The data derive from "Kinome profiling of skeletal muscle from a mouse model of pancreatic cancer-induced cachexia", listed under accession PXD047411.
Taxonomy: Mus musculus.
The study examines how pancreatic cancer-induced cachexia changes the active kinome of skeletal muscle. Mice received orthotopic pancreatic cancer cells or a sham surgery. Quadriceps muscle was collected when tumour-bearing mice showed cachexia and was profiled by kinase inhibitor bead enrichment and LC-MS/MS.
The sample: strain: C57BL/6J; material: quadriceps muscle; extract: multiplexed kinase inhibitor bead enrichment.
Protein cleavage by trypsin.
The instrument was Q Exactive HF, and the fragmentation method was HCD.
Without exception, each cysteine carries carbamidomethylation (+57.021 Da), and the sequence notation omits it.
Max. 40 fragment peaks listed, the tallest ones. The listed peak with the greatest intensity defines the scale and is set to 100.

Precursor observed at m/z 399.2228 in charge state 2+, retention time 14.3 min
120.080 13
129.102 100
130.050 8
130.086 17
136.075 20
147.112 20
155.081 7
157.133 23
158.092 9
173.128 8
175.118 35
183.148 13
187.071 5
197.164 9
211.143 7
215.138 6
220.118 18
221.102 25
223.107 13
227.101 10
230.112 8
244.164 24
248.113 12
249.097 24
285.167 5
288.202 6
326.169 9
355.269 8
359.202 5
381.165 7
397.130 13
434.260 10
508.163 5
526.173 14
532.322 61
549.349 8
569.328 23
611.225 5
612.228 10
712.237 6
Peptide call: EVPEVPK [95%]
Modified residues: none; Molecular formula: C36H60N8O12; Cleavages seen: 4 of 6; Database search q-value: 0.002; Protein: Titin (Ttn, A2ASS6); Taxon: Mus musculus; Peptide ends: one end was not made by the enzyme; Stretches of unproven order: E1-V2, E4-V5
Peaks accounted for:
129.10 y1-H2O+
244.16 y2+
569.33 y5+
147.11 y1+
130.09 y1-NH3+
326.17 b3+
285.17 y5++